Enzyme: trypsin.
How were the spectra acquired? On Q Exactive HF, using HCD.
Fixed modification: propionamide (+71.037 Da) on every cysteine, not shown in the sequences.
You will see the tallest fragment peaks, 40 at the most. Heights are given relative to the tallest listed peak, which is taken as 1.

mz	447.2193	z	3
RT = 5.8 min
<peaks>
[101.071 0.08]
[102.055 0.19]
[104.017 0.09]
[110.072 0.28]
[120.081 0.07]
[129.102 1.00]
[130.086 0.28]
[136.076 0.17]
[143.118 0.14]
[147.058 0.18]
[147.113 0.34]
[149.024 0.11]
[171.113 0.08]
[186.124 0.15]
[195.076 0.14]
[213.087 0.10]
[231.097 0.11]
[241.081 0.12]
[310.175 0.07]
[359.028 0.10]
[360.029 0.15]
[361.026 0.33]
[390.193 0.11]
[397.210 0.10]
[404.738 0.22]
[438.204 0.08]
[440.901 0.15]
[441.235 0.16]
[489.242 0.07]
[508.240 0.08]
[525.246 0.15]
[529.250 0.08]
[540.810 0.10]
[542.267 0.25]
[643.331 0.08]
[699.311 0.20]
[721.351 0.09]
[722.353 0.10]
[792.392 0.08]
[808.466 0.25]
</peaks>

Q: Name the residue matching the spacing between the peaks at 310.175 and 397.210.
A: For a gap of 87.035, the match is serine (S), with residue mass 87.032.

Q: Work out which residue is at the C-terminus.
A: Residue: lysine (K).

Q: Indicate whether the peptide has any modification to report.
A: Negative.

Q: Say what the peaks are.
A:
- y1 +K, 147.113
- y2 +Y, 310.175
- y3 +S, 397.210
- y5 +CQ, 699.311
- b4, 542.267
- y1-H2O, 129.102
- y1-NH3, 130.086
- y4-NH3, 508.240
- b4-NH3, 525.246
- a1, 101.071
- imm(E), 102.055
- imm(Y), 136.076

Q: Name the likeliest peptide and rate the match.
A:
1) QRQEVCQSYK (0.99)

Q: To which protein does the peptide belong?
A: Annexin A6 (ANXA6, P08133), residues 54 to 63.

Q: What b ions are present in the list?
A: b4.

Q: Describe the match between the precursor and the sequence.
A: Expected m/z 447.2190; deviation +0.8 ppm.

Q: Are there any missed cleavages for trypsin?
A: 1 altogether: after R2.